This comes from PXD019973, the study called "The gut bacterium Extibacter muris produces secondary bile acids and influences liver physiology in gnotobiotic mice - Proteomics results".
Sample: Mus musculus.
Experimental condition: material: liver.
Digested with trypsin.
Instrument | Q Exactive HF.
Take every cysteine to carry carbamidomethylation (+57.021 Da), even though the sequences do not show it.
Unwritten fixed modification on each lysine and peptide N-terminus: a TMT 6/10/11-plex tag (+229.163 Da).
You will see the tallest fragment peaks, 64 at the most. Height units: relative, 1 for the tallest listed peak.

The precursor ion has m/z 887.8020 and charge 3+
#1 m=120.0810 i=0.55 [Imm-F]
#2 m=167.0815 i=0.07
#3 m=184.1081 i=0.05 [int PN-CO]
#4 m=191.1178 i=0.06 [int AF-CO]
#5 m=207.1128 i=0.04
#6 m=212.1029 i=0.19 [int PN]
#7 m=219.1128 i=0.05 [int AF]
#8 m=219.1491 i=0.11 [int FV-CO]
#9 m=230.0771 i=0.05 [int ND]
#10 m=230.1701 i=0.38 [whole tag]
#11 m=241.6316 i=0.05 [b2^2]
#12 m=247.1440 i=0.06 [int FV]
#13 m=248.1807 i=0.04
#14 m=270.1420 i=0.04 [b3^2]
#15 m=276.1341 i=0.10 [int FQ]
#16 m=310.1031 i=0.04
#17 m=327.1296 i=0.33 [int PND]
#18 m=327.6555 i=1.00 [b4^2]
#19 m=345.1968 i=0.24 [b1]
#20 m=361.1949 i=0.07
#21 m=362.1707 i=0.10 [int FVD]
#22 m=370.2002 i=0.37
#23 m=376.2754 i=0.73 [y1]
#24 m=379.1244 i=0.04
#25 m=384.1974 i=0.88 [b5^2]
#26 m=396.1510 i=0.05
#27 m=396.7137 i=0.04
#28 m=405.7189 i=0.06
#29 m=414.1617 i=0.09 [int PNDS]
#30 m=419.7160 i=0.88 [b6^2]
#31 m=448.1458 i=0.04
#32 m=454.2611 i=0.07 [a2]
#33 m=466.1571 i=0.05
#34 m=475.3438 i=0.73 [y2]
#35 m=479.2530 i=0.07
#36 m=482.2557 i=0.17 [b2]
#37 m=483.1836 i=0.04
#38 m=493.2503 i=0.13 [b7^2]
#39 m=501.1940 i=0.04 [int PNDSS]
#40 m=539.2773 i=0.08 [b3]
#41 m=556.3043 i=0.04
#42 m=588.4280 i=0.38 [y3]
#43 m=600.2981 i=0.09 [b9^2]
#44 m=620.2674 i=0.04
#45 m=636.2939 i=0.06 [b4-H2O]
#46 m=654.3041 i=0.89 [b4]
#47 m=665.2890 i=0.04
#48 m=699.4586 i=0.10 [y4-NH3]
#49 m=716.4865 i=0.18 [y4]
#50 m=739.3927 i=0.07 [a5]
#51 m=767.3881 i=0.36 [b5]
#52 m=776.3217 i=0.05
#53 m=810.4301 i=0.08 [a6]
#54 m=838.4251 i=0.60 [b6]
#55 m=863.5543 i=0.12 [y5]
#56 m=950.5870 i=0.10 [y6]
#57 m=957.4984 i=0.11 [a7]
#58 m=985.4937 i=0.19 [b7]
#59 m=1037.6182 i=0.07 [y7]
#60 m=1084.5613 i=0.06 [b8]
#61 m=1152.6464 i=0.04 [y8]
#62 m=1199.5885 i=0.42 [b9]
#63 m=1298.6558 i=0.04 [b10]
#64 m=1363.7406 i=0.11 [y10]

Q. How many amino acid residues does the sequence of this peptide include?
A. A total of 20 residues.

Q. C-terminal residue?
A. The residue is lysine (K).

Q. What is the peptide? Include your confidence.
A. DHGDLAFVDVPNDSSFQIVK
Estimated confidence: near certain, 99%
Close rivals: none found

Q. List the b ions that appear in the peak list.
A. b1, b2, b3, b4, b5, b6, b7, b8, b9 and b10.

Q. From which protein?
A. Arginase-1 (Arg1, Q61176), residues 49 to 68.